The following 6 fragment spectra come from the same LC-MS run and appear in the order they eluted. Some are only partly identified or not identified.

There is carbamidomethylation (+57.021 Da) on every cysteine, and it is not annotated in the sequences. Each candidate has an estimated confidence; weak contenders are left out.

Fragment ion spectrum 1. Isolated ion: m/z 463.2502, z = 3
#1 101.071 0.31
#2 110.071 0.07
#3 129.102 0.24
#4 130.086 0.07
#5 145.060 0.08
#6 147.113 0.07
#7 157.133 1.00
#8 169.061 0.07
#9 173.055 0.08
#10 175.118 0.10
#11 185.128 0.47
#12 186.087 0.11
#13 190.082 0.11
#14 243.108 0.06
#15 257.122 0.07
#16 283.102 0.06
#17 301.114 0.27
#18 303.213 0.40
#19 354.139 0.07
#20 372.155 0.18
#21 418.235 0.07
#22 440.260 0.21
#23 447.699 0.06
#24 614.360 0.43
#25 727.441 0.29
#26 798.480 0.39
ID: none found

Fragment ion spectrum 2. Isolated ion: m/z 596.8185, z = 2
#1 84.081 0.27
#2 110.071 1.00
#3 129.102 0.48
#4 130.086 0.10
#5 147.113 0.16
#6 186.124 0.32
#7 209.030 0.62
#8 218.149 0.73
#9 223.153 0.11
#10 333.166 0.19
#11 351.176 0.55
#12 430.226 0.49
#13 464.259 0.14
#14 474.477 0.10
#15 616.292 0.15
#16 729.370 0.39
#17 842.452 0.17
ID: NVHIIGEPDAK, 99%
PTMs: none; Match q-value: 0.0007
Fragment matches: 84.08 Imm-K-NH3; 110.07 Imm-H; 129.10 y1-H2O; 130.09 y1-NH3; 147.11 y1; 186.12 a2; 218.15 y2; 333.17 b3-H2O; 351.18 b3; 430.23 y4; 464.26 b4; 616.29 y6; 729.37 y7; 842.45 y8

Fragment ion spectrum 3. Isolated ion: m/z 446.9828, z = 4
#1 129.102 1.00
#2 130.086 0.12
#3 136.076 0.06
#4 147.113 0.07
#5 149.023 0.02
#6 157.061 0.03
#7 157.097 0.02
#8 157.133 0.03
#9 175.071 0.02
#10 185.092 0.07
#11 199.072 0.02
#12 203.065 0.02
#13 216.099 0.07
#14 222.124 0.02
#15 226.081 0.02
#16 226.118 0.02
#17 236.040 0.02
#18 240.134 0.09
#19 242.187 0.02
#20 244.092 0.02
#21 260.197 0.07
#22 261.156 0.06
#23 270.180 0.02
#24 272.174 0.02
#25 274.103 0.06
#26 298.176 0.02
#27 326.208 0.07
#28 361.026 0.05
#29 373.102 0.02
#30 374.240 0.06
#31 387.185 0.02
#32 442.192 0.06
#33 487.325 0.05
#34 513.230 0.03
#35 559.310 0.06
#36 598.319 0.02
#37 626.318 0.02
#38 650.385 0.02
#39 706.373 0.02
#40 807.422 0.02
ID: no peptide assigned

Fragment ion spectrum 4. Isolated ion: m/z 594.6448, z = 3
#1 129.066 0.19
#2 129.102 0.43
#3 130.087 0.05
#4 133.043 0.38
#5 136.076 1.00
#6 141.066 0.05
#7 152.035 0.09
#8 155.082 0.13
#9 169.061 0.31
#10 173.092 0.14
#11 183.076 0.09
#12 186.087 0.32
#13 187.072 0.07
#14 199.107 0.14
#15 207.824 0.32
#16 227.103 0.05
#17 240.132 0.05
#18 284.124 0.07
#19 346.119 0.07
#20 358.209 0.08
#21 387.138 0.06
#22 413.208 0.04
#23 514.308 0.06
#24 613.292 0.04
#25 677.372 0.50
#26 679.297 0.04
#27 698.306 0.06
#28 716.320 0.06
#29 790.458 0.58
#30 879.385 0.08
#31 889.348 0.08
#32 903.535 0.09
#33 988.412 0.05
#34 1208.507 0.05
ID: EAGEKNSYIIYRPGGK, 90%
PTMs: none; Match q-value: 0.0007
Fragment matches: 129.07 int(AG); 129.10 y1-H2O; 130.09 y1-NH3; 136.08 Imm-Y; 155.08 int(PG); 169.06 int(GE-H2O); 173.09 a2; 183.08 b2-H2O; 187.07 int(GE); 358.21 y4; 514.31 y5; 677.37 y6; 698.31 b7-H2O; 716.32 b7; 790.46 y7; 879.39 b8; 903.54 y8

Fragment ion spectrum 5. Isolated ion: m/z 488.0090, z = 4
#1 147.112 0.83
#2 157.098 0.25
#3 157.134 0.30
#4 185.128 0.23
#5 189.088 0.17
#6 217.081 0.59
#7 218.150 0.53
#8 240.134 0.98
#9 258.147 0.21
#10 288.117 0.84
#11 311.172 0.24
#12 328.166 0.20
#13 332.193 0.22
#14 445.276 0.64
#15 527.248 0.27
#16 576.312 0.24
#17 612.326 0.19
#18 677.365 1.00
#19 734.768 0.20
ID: EKSEAIKTTFHTMLNAK, 90%
PTMs: none; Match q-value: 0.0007
Fragment matches: 147.11 y1; 157.13 int(AI-CO); 185.13 int(AI); 189.09 int(SE-CO); 217.08 int(SE); 218.15 y2; 240.13 b2-H2O; 258.15 b2; 288.12 int(SEA); 332.19 y3; 445.28 y4; 527.25 b5-H2O; 576.31 y5; 677.37 y6

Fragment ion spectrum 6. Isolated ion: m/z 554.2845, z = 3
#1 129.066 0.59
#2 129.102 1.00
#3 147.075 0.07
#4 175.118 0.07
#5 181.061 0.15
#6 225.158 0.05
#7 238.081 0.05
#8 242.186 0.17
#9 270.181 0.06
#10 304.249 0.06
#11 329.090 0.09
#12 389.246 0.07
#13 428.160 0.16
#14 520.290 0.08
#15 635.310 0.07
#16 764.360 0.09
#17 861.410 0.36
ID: ECGVIKLPEDMTIR, 90%
PTMs: only the fixed ones; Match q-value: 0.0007
Fragment matches: 175.12 y1; 270.18 int(GVI); 329.09 b3-H2O; 389.25 y3; 428.16 b4-H2O; 520.29 y4; 635.31 y5; 764.36 y6; 861.41 y7

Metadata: In terms of species, the sample is from Hemiscolopendra marginata. Whole venom (5 ug) trypsin-digested (ProteoExtract kit), spiked with three E. coli standard proteins; nanoLC (Acclaim PepMap C18, 60 min gradient) on Q Exactive HF, data-dependent top-20 HCD, label-free. Sample conditions: material: whole venom; treatment: spiked with E. coli protein standards. Digestion enzyme: trypsin.